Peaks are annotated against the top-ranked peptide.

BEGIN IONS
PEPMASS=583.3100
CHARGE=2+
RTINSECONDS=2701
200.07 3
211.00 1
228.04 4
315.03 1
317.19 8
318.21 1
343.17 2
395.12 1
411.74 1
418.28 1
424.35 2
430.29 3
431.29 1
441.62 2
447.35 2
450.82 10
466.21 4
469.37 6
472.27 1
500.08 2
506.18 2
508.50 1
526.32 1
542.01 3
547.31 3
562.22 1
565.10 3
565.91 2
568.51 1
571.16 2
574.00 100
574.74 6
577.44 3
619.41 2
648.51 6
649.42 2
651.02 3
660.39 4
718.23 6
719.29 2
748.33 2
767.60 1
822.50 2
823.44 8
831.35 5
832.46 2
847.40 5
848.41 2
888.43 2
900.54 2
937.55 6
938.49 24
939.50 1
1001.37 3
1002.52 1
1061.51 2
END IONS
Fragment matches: prec-H2O^2 = 574.00, y3 = 317.19, y8 = 937.55, y6 = 648.51, y8^2 = 469.37, b6-NH3 = 718.23, b7-NH3 = 831.35, b2 = 228.04, y4 = 430.29, a2 = 200.07, y5 = 577.44, y6 isotope = 649.42, b5-NH3 = 571.16, b7 = 848.41, y7 = 822.50, b6-NH3 isotope = 719.29, b7-NH3 isotope = 832.46
Candidate: QVDC(pam)AFIGLK isolated at M+1 (confidence 0.90); or NLDYLEATVK (confidence 0.10)
More than one peptide fits the precursor and some of the fragments.
Molecular formula: C52H85N13O15S
Calculated monoisotopic mass: 1163.6009 Da
Explained intensity: 58%
Bond coverage: 6 of 9
Residues the ladder does not order: Q1-V2, G8-K10

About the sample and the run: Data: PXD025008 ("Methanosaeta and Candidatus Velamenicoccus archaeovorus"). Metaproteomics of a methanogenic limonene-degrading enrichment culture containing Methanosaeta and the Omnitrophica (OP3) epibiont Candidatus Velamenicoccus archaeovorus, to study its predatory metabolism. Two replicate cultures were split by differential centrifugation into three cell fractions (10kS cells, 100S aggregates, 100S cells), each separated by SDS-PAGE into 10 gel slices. Sample conditions: run type: fraction series; organism: Methanosaeta and Candidatus Velamenicoccus archaeovorus (enrichment culture); material: cells; medium: methanogenic medium with limonene as carbon source; extract: 10 000 S pellet (10kS cells); fraction: gel slice 02. The digest was prepared with trypsin. Spectra were acquired by CID fragmentation; the instrument was LTQ Orbitrap Velos. Low-resolution MS/MS; allow 0.5 m/z on fragment masses.